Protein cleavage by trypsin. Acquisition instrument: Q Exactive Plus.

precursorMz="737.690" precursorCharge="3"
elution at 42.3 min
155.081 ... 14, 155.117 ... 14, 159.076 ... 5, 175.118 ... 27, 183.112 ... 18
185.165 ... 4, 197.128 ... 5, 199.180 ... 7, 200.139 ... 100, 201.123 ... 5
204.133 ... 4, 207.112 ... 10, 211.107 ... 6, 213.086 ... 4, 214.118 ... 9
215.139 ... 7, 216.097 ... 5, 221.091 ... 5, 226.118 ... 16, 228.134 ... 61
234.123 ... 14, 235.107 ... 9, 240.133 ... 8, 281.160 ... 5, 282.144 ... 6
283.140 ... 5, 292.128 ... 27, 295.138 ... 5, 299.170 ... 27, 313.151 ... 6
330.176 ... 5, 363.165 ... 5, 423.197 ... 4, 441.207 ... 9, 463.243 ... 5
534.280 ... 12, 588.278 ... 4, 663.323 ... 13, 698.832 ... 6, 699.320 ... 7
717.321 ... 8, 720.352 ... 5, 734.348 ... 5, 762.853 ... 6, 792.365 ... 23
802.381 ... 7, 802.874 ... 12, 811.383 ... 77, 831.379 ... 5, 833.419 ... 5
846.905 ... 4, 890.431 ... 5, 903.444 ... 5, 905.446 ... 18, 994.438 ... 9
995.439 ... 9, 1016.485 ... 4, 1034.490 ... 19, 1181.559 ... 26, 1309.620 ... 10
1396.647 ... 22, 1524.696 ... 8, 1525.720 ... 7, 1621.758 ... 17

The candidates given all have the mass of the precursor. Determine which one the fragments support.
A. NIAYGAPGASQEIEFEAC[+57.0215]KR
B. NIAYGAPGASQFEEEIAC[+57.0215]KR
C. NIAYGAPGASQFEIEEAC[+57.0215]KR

NIAYGAPGASQFEIEEAC[+57.0215]KR, labeled C. b and y ions with a match: 16 for A, 17 for B and 19 for C.

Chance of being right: 0.99
Annotated peaks: internal-PG 155.081, internal-AS 159.076, y1 175.118, a2 200.139, internal-AY-CO 207.112, b2-NH3 211.107, internal-SQ 216.097, internal-YG 221.091, internal-GAP 226.118, b2 228.134, internal-AY 235.107, b3-H2O 281.160, b3-NH3 282.144, internal-GAPG 283.140, internal-AYG 292.128, b3 299.170, internal-PGAS 313.151, internal-SQF 363.165, internal-PGASQ 441.207, y3 463.243, y4 534.280, internal-PGASQF 588.278, y5 663.323, y11^2+ 698.832, y12^2+ 734.348, y13^2+ 762.853, y6 792.365, y14-H2O^2+ 802.381, y14-NH3^2+ 802.874, y14^2+ 811.383, y15^2+ 846.905, y7 905.446, y8-H2O 1016.485, y8 1034.490, y9 1181.559, y10 1309.620, y11 1396.647, y13 1524.696, y14 1621.758